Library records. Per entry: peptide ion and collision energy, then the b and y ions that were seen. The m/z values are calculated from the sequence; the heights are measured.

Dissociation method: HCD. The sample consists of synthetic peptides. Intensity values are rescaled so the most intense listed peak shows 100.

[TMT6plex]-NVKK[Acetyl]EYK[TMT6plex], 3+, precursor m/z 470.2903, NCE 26
270.173[3%] y2++
286.192[12%] b3++
334.694[2%] y3++
371.245[34%] b4++
376.276[39%] y1
419.747[18%] y4++
435.766[34%] b5++
517.298[6%] b6++
539.339[100%] y2
571.377[26%] b3
668.382[47%] y3
741.482[2%] b4
838.487[12%] y4
870.525[1%] b5

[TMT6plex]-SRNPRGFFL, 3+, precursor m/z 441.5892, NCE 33
132.102[100%] y1
237.155[81%] b2++
279.170[52%] y2
294.177[57%] b3++
320.184[5%] y5++
420.754[14%] b5++
449.264[10%] b6++
473.303[5%] b2
522.799[33%] b7++
596.333[33%] b8++
736.414[52%] y6
850.457[19%] y7

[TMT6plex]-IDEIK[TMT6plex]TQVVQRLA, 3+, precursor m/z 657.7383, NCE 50
203.139[8%] y2
343.254[37%] b1
359.240[14%] y3
458.281[100%] b2
487.299[14%] y4
529.337[39%] b5++
579.860[18%] b6++
586.367[12%] y5
587.324[85%] b3
643.890[43%] b7++
685.436[10%] y6
693.424[11%] b8++
700.408[28%] b4
813.494[7%] y7
914.542[11%] y8

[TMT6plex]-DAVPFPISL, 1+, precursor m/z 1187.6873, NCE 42
219.134[5%] y2
332.218[1%] y3
345.197[100%] b1
416.234[99%] b2
429.271[3%] y4
515.303[28%] b3
612.355[4%] b4
759.424[1%] b5

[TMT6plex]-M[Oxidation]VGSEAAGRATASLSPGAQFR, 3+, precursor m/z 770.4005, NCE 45
175.119[100%] y1
322.187[14%] y2
338.182[9%] y6++
377.206[12%] b1
450.246[8%] y3
476.274[2%] b2
521.283[12%] y4
533.295[5%] b3
578.305[12%] y5
620.328[4%] b4
674.348[3%] b12++
675.357[66%] y6
681.368[2%] y13++
709.879[5%] y14++
717.864[4%] b13++
762.389[38%] y7
774.406[3%] b14++
780.916[21%] y16++
820.407[8%] b6
845.437[15%] y17++
875.473[23%] y8
888.953[4%] y18++
891.444[5%] b7
917.464[14%] y19++
930.478[3%] b18++
962.505[41%] y9
966.998[16%] y20++
994.507[4%] b19++
1033.542[39%] y10
1134.590[31%] y11
1175.604[3%] b10
1205.627[40%] y12